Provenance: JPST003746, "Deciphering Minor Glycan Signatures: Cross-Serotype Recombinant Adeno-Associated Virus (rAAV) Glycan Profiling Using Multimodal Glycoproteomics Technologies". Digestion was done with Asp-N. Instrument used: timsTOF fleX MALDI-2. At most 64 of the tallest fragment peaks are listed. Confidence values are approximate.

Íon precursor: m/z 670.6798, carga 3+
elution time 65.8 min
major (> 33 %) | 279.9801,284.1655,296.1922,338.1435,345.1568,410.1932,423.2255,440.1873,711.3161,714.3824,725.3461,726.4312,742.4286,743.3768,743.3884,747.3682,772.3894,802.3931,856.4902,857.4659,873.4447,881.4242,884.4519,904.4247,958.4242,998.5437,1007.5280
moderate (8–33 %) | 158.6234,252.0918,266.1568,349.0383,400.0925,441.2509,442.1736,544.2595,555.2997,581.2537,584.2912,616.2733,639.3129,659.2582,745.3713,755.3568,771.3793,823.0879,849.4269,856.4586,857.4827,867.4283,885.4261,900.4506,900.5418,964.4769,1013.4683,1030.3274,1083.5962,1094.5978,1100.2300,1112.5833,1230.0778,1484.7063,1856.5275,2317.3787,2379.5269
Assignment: NLNGRESIINPGTAMASHK
How sure: favoured, 80%
Observed mass: 2009.018 Da
Identified fragments: y(7) 745.3713 | y(8) 802.3931 | y(10) 1013.4683 | b(5) 555.2997 | b(7) 771.3793 | b(8) 884.4519 | y(9)-H2O 881.4242 | b(8)-NH3 867.4283 | a(7) 743.3768